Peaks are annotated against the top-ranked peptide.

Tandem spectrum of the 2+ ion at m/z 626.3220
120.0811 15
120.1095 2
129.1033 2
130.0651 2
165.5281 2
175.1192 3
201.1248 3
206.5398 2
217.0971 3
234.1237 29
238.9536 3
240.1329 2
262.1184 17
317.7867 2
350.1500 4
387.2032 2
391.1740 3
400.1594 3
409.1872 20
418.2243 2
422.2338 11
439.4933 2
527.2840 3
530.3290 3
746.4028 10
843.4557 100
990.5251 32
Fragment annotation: immonium F 120.08, y1 175.12, a2 234.12, b2 262.12, b3-H2O 391.17, b3 409.19, y7 2+ 422.23, y4 530.33, y6 746.40, y7 843.46, y8 990.53
Likeliest peptide: NFFPSEEILR
Assignment confidence: almost certain, 99%
PTMs: none | Error: -0.1 ppm | Explained intensity: 86% | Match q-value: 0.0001 | From protein: Beta-hexosaminidase (FDL, D3GGI7) | Location: 262-271 | Order not shown by the fragments: N1-F2, S5-E6, E7-L9

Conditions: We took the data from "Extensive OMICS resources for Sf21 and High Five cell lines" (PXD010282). Species in the dataset: Spodoptera frugiperda and Trichoplusia ni. Protease used: trypsin. The peak lists were processed by MaxQuant, which moves fragments of known charge to their 1+ m/z.